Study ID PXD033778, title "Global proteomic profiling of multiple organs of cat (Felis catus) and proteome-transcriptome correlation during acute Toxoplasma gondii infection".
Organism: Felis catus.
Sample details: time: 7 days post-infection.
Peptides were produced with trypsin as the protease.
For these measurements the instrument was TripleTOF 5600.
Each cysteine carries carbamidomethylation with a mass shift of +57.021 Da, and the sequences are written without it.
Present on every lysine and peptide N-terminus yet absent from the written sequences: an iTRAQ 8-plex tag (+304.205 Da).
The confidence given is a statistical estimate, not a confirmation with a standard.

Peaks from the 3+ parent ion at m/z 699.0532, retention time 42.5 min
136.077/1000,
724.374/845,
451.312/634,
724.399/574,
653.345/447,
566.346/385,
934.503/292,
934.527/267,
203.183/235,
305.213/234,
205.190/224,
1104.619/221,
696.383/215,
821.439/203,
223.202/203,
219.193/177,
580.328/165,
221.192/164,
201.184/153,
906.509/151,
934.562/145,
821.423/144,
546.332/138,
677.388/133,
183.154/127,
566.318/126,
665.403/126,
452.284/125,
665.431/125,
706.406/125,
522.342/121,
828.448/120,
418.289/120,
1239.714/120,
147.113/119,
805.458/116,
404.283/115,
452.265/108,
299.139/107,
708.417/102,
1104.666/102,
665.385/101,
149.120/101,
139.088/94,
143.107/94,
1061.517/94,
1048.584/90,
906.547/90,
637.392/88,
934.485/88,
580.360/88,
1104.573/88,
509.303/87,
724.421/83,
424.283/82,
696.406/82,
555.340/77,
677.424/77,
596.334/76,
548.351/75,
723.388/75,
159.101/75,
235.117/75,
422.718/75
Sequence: FSGGAPILGYYVDK
Match probability: 0.99
Modifications: only the fixed ones; Calculated mass: 2094.1611 Da; Error: -11.1 ppm; Share of listed intensity explained: 40%; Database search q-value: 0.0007; From protein: Myomesin 2 (MYOM2, A0ABI7VVK2); Position in protein: 777-790; Order taken from the database: S2-G3, L8-G9
Annotation:
136.077/1000 immonium Y,
724.374/845 ?,
451.312/634 y(1),
724.399/574 b(5),
653.345/447 b(4),
566.346/385 y(2),
934.503/292 ?,
934.527/267 b(7),
203.183/235 ?,
305.213/234 whole tag,
205.190/224 ?,
1104.619/221 b(9),
696.383/215 ?,
821.439/203 b(6),
223.202/203 ?,
219.193/177 ?,
580.328/165 ?,
221.192/164 ?,
201.184/153 ?,
906.509/151 ?,
934.562/145 ?,
821.423/144 ?,
546.332/138 ?,
677.388/133 y(9)-H2O++,
183.154/127 ?,
566.318/126 ?,
665.403/126 y(3),
452.284/125 b(1),
665.431/125 ?,
706.406/125 ?,
522.342/121 ?,
828.448/120 ?,
418.289/120 ?,
1239.714/120 ?,
147.113/119 ?,
805.458/116 ?,
404.283/115 ?,
452.265/108 ?,
299.139/107 ?,
708.417/102 ?,
1104.666/102 ?,
665.385/101 ?,
149.120/101 ?,
139.088/94 ?,
143.107/94 ?,
1061.517/94 ?,
1048.584/90 ?,
906.547/90 ?,
637.392/88 ?,
934.485/88 ?,
580.360/88 ?,
1104.573/88 ?,
509.303/87 ?,
724.421/83 ?,
424.283/82 a(1),
696.406/82 ?,
555.340/77 ?,
677.424/77 ?,
596.334/76 b(3),
548.351/75 ?,
723.388/75 ?,
159.101/75 ?,
235.117/75 ?,
422.718/75 ?